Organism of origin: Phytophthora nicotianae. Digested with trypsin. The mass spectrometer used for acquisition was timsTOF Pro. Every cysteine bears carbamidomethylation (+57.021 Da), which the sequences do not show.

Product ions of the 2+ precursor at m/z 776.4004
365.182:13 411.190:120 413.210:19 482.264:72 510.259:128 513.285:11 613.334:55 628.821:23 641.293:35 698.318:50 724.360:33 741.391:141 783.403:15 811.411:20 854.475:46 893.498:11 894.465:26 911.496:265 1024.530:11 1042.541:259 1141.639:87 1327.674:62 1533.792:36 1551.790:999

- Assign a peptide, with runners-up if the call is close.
  - (pyro)-QLADVMGIQTVEHK | 99%

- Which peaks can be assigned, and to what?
  1551.790 parent, 911.496 y8, 1042.541 y9, 741.391 y6, 510.259 b5, 411.190 b4, 482.264 a5, 1327.674 y12, 613.334 y5, 698.318 b7, 854.475 y7, 641.293 b6, 724.360 y6-NH3, 894.465 y8-NH3, 628.821 y11 2+, 811.411 b8, 413.210 y3, 893.498 y8-H2O, 1024.530 y9-H2O